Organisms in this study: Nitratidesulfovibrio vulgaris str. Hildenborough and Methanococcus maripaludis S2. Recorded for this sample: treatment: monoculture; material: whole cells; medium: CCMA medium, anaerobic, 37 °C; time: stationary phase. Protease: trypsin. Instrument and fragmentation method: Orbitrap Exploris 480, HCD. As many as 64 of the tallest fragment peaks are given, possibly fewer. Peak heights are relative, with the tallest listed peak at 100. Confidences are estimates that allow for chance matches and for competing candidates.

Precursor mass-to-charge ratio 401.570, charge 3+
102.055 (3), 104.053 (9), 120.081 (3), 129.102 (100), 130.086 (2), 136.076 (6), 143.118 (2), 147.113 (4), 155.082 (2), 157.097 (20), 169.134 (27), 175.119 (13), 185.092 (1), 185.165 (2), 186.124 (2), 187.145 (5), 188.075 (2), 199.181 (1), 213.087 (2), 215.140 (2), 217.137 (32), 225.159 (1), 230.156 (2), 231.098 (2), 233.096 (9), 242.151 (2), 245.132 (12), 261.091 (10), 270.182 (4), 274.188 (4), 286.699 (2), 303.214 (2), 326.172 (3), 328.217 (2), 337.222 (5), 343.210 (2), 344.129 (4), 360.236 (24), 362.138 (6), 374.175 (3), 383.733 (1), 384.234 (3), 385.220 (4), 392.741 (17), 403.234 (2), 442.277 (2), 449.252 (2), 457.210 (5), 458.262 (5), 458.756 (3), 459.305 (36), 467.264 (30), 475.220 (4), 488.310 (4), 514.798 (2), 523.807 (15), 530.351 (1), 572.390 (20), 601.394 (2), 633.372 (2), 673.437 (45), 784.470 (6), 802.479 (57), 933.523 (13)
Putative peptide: GVLMETIVGKR (firm, 99%)
Modifications: none
Formula: C52H95N15O15S
Cleavages seen: 9 of 10
Organism: Methanococcus maripaludis
Neutral mass: 1201.688 Da
What each peak is: 175.119 is y1, 303.214 is y2, 360.236 is y3, 459.305 is y4, 230.156 is y4^2+, 572.390 is y5, 286.699 is y5^2+, 673.437 is y6, 337.222 is y6^2+, 802.479 is y7, 933.523 is y8, 467.264 is y8^2+, 523.807 is y9^2+, 157.097 is b2, 270.182 is b3, 514.798 is b10^2+, 343.210 is y3-NH3, 442.277 is y4-NH3, 328.217 is y6-H2O^2+, 784.470 is y7-H2O, 392.741 is y7-H2O^2+, 458.262 is y8-H2O^2+, 129.102 is a2, 186.124 is internal GK, 187.145 is internal TI-CO, 213.087 is internal ET-H2O, 215.140 is internal TI, 217.137 is internal LM-CO, 231.098 is internal ET, 233.096 is internal ME-CO, 245.132 is internal LM, 261.091 is internal ME, 344.129 is internal MET-H2O, 362.138 is internal MET, 374.175 is internal LME, 475.220 is internal LMET, 102.055 is Imm-E, 104.053 is Imm-M